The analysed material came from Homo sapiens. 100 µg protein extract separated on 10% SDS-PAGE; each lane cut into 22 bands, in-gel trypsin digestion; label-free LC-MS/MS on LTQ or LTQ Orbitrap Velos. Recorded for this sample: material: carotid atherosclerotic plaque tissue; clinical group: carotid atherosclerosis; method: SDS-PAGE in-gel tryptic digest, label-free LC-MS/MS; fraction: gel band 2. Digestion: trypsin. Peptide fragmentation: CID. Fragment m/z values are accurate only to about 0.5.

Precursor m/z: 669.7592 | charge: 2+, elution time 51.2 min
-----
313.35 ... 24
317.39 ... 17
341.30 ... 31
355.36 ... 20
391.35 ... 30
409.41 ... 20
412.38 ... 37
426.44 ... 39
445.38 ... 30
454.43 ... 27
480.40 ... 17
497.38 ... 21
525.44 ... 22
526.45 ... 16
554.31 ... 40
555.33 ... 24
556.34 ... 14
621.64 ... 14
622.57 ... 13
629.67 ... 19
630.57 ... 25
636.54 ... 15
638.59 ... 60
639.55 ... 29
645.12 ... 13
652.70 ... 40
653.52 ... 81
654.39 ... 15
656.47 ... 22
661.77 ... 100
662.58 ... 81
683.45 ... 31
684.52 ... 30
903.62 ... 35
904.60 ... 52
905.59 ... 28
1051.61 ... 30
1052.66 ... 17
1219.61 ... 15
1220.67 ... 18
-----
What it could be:
- C[+71.0371]NM[+15.9949]GYEYSER, fair, 65%
Precursor neutral mass: 1337.504 Da
Fragment matches: 391.35 is y3+ | 554.31 is y4+ | 656.47 is b5+ | 683.45 is y5+ | 903.62 is y7+